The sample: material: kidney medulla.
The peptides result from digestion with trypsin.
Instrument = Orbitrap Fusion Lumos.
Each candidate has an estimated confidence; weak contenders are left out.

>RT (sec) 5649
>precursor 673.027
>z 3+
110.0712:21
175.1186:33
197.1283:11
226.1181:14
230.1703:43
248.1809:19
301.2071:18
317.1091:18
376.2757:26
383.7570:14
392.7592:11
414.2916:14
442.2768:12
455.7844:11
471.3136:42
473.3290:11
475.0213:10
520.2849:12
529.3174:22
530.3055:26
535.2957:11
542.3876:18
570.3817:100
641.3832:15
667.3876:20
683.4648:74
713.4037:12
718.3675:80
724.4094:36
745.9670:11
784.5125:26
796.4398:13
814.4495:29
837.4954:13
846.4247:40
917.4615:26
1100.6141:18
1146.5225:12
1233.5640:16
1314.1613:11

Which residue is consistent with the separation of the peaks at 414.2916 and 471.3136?
The difference is 57.0220, which corresponds to glycine (G), residue mass 57.0215.

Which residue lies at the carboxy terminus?
It is arginine (R).

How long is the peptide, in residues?
Length: 19 residues.

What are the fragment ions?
[(175.1186, "y1"), (230.1703, "whole tag"), (301.2071, "b1"), (317.1091, "int. SGGD"), (414.2916, "b2"), (471.3136, "b3"), (530.3055, "y5"), (542.3876, "a4"), (570.3817, "b4"), (683.4648, "b5"), (718.3675, "y7"), (784.5125, "b6"), (846.4247, "y8"), (917.4615, "y9"), (1100.6141, "b10"), (1146.5225, "y12"), (1233.5640, "y13")]

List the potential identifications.
1) [TMT6plex]-AIGVLTSGGDAQGMNAAVR (prob. 99%)

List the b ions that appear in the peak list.
b1, b2, b3, b4, b5, b6 and b10.

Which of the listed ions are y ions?
y1, y5, y7, y8, y9, y12 and y13.

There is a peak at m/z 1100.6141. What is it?
Assignment for m/z 1100.6141: b10, i.e. the first 10 residues (AIGVLTSGGD), charge 1+.